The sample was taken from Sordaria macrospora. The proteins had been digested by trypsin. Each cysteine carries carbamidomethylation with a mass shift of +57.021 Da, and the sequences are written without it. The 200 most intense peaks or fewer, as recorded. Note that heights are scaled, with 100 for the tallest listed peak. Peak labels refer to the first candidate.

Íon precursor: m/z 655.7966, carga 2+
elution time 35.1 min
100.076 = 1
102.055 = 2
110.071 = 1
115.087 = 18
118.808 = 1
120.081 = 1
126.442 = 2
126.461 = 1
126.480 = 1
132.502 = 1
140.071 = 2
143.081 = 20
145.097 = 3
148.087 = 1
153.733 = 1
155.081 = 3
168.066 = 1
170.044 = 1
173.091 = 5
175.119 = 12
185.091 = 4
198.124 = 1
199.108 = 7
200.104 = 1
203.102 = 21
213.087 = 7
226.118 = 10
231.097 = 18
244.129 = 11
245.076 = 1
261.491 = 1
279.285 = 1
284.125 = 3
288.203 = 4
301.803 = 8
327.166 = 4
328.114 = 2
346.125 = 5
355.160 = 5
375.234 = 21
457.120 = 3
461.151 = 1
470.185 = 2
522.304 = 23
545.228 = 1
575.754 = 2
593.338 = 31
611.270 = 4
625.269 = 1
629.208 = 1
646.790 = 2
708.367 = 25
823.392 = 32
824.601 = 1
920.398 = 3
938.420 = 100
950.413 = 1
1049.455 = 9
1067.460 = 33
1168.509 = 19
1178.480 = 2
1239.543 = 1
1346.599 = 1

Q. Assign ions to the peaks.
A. E immonium 102.055; a(2) 115.087; F immonium 120.081; b(2) 143.081; internal-AT-CO 145.097; internal-AT-H2O 155.081; internal-AT 173.091; y(1) 175.119; internal-TE-CO 203.102; internal-TE-H2O 213.087; b(3)-H2O 226.118; internal-TE 231.097; b(3) 244.129; internal-ED 245.076; y(2) 288.203; internal-TED-H2O 328.114; internal-TED 346.125; b(4)-H2O 355.160; y(3) 375.234; internal-TEDD 461.151; b(5)-H2O 470.185; y(4) 522.304; y(10)-H2O^2 575.754; y(5) 593.338; y(11)-H2O^2 611.270; parent-H2O^2 646.790; y(6) 708.367; y(7) 823.392; y(8) 938.420; y(9)-H2O 1049.455; y(9) 1067.460; y(10) 1168.509; y(11) 1239.543

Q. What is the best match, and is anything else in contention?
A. AATEDDDAFSIR
Probability: 99%
Lower-ranked matches: none found

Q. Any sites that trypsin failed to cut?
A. There are none.

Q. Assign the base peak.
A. The peak at m/z 938.420 comes from y(8), that is, the last 8 residues (DDDAFSIR), charge 1+.